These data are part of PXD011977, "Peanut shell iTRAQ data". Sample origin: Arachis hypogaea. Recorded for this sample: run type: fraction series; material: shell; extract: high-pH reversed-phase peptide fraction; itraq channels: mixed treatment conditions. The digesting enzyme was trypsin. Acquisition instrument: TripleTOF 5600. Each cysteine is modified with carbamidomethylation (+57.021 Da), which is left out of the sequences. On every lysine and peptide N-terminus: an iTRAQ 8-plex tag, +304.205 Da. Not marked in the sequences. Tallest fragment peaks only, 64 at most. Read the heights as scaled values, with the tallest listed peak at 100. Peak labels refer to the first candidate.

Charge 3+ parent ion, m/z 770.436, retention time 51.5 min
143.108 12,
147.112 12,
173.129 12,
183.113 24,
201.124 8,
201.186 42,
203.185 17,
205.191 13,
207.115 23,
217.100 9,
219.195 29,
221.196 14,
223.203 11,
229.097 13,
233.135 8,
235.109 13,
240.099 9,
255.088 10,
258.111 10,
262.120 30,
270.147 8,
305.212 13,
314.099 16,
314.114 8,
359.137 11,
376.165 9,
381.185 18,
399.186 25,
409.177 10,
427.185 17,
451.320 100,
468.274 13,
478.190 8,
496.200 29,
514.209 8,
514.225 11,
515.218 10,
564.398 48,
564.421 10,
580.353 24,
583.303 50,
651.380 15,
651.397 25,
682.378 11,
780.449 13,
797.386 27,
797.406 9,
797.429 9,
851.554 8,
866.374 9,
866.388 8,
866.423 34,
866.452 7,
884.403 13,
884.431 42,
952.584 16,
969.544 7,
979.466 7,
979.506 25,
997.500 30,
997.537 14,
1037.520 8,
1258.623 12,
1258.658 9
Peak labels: y1 at 451.320, y2 at 564.398, y5 at 851.554, y6 at 952.584, b1 at 468.274, b2 at 583.303, b3 at 682.378, b4 at 797.406, b5 at 884.431, b6 at 997.500, b8 at 1258.623, b5-H2O at 866.423, b6-H2O at 979.506, tag ion at 305.212
Peptide candidates:
1. YDVDSIFNVTSSIIK (99%)
Molecular formula: C91[13C]14H169N23[15N]2O32 | Calculated mass: 2308.2776 Da | Share of listed intensity explained: 37% | Cleavages seen: 11 of 14 | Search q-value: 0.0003 | Protein's organism: Arachis hypogaea | Measured neutral mass: 2308.286 Da | Residues whose order the peaks leave open: F7-N8, S11-I13